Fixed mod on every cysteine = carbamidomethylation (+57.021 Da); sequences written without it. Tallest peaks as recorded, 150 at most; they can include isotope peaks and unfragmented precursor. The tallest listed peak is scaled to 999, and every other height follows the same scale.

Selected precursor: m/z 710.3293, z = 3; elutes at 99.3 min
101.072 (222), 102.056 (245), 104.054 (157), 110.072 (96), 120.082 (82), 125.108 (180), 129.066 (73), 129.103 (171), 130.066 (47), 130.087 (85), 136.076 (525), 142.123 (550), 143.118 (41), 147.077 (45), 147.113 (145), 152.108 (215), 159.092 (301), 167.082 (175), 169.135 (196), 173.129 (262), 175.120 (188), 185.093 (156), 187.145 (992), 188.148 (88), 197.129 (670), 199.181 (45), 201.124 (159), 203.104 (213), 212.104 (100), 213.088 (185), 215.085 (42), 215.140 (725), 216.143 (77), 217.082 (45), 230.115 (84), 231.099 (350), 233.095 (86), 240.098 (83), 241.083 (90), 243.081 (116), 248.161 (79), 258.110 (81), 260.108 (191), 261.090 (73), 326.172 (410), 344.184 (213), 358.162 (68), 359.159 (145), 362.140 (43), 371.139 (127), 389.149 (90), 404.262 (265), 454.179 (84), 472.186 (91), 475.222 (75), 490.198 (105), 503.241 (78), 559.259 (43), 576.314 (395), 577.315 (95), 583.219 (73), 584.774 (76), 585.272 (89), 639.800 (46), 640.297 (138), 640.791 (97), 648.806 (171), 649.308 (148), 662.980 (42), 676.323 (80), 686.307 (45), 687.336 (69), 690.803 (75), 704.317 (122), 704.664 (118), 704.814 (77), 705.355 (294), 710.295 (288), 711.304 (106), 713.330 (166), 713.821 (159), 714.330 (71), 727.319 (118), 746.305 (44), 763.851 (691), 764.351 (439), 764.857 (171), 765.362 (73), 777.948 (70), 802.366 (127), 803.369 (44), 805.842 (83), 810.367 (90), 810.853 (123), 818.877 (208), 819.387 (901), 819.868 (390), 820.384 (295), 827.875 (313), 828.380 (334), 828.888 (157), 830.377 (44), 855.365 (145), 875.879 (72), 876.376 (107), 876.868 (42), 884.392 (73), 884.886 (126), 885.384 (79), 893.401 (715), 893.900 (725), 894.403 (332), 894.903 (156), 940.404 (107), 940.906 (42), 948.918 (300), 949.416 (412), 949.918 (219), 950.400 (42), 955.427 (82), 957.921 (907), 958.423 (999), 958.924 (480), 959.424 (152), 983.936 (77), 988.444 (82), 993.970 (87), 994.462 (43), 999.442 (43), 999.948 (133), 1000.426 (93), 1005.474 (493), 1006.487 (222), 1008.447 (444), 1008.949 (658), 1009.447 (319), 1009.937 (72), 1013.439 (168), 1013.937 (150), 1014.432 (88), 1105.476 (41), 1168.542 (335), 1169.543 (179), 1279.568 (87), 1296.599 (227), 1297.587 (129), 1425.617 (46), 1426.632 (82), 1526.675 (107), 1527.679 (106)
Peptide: LTEMQTEQYWNEGDRTK (prob. 99%)
Formula: C90H137N25O33S
Monoisotopic mass: 2127.9531 Da
Precursor mass error: +6.1 ppm
Bonds covered: 15 of 16
Protein: AFG1-like ATPase (AFG1L, Q8WV93)
Protein positions: 464-480
Organism: Homo sapiens
Peak identities: 101.072 = imm(Q), 102.056 = imm(E), 104.054 = imm(M), 129.103 = y1-18, 130.087 = y1-17, 136.076 = imm(Y), 147.113 = y1, 159.092 = imm(W), 187.145 = a2, 188.148 = a2 isotope, 197.129 = b2-18, 203.104 = int(TE-28), 212.104 = int(QT-18), 213.088 = int(TE-18), 215.140 = b2, 216.143 = b2 isotope, 230.115 = int(QT), 231.099 = int(TE), 233.095 = int(EM-28), 240.098 = int(EQ-18), 243.081 = int(EM-18), 248.161 = y2, 258.110 = int(EQ), 260.108 = int(MQ), 261.090 = int(EM), 326.172 = b3-18, 344.184 = b3, 359.159 = int(QTE), 362.140 = int(TEM), 371.139 = int(EMQ-18), 389.149 = int(EMQ), 404.262 = y3, 475.222 = b4, 490.198 = int(TEMQ), 503.241 = y8^2+, 576.314 = y5, 577.315 = y5 isotope, 584.774 = y9^2+, 585.272 = b5-18, 639.800 = y10-18^2+, 640.297 = y10-17^2+, 648.806 = y10^2+, 649.308 = y10^2+ isotope, 687.336 = y6-18, 705.355 = y6, 713.330 = y11^2+, 763.851 = y12^2+, 764.351 = y12^2+ isotope, 764.857 = y12^2+ 2nd isotope, 765.362 = y12^2+ 3rd isotope, 802.366 = y7-17, 803.369 = y7-17 isotope, 818.877 = y13-18^2+, 819.387 = y7, 820.384 = y7 isotope, 827.875 = y13^2+, 828.380 = y13^2+ isotope, 828.888 = y13^2+ 2nd isotope, 884.392 = y14-18^2+, 884.886 = y14-17^2+, 885.384 = y14-17^2+ isotope, 893.401 = y14^2+, 893.900 = y14^2+ isotope, 894.403 = y14^2+ 2nd isotope, 894.903 = y14^2+ 3rd isotope, 948.918 = y15-18^2+, 949.416 = y15-17^2+, 949.918 = y15-17^2+ isotope, 957.921 = y15^2+, 958.423 = y15^2+ isotope, 958.924 = y15^2+ 2nd isotope, 959.424 = y15^2+ 3rd isotope, 988.444 = y8-17, 999.442 = y16-18^2+, 1005.474 = y8, 1008.447 = y16^2+, 1008.949 = y16^2+ isotope, 1009.447 = y16^2+ 2nd isotope, 1168.542 = y9, 1169.543 = y9 isotope, 1279.568 = y10-17, 1296.599 = y10, 1526.675 = y12, 1527.679 = y12 isotope

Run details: Species sampled: Homo sapiens. Sample details: material: colorectal tissue, microdissected cells (FFPE); clinical group: adenoma. Proteins were digested with trypsin. MS2 fragmentation method: HCD.